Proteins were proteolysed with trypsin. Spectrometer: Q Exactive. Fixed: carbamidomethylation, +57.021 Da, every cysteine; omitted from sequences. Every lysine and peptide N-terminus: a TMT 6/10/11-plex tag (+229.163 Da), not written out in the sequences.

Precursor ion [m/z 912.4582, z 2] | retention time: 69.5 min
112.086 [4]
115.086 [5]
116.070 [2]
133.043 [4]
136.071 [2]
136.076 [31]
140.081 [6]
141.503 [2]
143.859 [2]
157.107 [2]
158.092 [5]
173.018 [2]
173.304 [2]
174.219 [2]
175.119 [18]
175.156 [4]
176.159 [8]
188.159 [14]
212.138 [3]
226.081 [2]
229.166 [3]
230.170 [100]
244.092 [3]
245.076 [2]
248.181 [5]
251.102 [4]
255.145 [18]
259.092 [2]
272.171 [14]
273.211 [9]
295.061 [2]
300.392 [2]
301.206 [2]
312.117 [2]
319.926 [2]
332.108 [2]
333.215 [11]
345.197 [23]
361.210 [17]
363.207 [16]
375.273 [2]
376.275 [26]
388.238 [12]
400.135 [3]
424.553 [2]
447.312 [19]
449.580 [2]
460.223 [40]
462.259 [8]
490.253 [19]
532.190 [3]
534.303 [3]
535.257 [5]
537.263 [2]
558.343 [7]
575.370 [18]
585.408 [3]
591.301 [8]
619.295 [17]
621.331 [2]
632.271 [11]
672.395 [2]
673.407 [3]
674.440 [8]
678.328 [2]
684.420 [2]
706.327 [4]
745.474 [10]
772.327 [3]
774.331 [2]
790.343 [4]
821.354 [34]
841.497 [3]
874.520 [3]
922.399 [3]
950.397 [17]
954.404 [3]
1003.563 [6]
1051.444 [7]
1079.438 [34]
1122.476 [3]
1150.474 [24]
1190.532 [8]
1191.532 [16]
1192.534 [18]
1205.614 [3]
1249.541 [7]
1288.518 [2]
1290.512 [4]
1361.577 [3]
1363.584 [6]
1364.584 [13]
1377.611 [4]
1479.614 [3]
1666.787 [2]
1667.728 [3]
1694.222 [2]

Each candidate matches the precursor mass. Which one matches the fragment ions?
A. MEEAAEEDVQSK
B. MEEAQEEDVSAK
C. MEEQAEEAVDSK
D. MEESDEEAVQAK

Candidate D: MEESDEEAVQAK. Ion types: b and y; matched: 5 for A, 7 for B, 5 for C and 18 for D.

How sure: 99%
Marked peaks:
230.17	cleaved tag
1079.44	b_7
821.35	b_5
376.28	y_1
1150.47	b_8
447.31	y_2
490.25	b_2
575.37	y_3
950.40	b_6
619.30	b_3
361.21	b_1
333.22	a_1
745.47	y_5
462.26	a_2
674.44	y_4
591.30	a_3
1051.44	a_7
1249.54	b_9
558.34	y_3-NH3
1003.56	y_7
706.33	b_4
1377.61	b_10
922.40	a_6
1122.48	a_8
874.52	y_6
1205.61	y_9
332.11	int ESD
678.33	a_4